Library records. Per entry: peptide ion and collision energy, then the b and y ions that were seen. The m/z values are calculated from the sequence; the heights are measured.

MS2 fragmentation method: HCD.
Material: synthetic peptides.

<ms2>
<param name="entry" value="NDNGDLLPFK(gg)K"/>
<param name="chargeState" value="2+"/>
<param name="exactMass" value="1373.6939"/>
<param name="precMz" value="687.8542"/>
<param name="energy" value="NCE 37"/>
<m_z>147.113 230.077 344.120 389.251 401.142 516.168 536.319 629.253 633.372 746.456 859.540 974.567 1031.588 1145.631</m_z>
<y>10.0 25.0 5.0 63.0 4.0 6.0 18.0 2.0 100.0 18.0 5.0 3.0 3.0 2.0</y>
<ann>"y1" "b2" "b3" "y2" "b4" "b5" "y3" "b6" "y4" "y5" "y6" "y7" "y8" "y9"</ann>
</ms2>

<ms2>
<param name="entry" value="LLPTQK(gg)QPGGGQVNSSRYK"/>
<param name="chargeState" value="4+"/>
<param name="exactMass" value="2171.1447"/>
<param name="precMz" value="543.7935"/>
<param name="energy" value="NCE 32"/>
<m_z>147.113 227.175 285.156 310.176 320.674 377.696 417.214 427.230 466.277 491.259 519.770 548.281 553.309 576.791 616.982 625.318 640.341 649.333 689.347 754.384 810.429 853.453 874.445 924.969 981.511 1038.533 1095.554 1152.576 1249.628</m_z>
<y>3.0 15.0 4.0 2.0 4.0 2.0 13.0 4.0 1.0 1.0 3.0 8.0 5.0 16.0 2.0 100.0 14.0 27.0 2.0 30.0 6.0 15.0 5.0 5.0 3.0 2.0 4.0 6.0 7.0</y>
<ann>"y1" "b2" "y7+++" "y2" "y5++" "y6++" "y12+++" "y7++" "y3" "y8++" "y9++" "y10++" "y4" "y11++" "y16+++" "y12++" "y5" "y17+++" "y13++" "y6" "b15++" "y7" "y15++" "y16++" "y8" "y9" "y10" "y11" "y12"</ann>
</ms2>

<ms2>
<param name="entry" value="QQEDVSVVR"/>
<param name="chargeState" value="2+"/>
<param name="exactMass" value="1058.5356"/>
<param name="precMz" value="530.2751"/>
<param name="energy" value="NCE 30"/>
<m_z>175.119 257.124 274.187 280.182 373.256 460.288 466.246 559.356 674.383 803.426 931.484</m_z>
<y>21.0 9.0 25.0 1.0 17.0 100.0 2.0 50.0 49.0 82.0 6.0</y>
<ann>"y1" "b2" "y2" "y5++" "y3" "y4" "y8++" "y5" "y6" "y7" "y8"</ann>
</ms2>